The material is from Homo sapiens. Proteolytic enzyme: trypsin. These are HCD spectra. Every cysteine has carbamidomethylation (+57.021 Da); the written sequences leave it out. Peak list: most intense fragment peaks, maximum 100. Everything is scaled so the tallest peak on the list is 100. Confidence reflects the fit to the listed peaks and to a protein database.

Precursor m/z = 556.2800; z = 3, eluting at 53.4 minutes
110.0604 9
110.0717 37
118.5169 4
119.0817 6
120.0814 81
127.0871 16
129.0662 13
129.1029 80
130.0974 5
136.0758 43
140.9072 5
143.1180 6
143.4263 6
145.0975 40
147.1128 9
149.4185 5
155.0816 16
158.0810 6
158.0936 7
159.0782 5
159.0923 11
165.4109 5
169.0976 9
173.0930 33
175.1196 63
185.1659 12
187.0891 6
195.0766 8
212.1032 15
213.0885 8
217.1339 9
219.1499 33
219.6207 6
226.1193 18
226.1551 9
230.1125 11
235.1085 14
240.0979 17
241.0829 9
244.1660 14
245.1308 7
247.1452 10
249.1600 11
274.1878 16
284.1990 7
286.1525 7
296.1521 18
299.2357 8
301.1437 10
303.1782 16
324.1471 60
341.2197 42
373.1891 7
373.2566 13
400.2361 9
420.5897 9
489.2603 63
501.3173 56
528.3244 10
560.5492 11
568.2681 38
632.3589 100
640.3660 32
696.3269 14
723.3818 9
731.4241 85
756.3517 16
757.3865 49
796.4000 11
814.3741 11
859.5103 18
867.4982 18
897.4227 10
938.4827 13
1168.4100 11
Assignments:
  632.3589 y5
  731.4241 y6
  120.0814 immonium F
  175.1196 y1
  501.3173 y4
  145.0975 a2
  173.0930 b2
  859.5103 y7
  274.1878 y2
  155.0816 b2-H2O
  373.2566 y3
  158.0936 y1-NH3
Candidate: ATQEDFDKVMQVVR picked at isotope +1
How sure: strong, 85%
Other candidates: ATQ[+0.9840]EDFDKVMQVVR [very weak, 5%]
Deamidation and a 13C precursor both add about 1 Da.
Modified residues: none; Calculated monoisotopic mass: 1664.8192 Da; Cleavages seen: 8 of 13; From protein: Engulfment and cell motility protein 3 (ELMO3, Q96BJ8); Location: 459-472; Protein's organism: Homo sapiens; Order not shown by the fragments: A1-T2, Q3-D7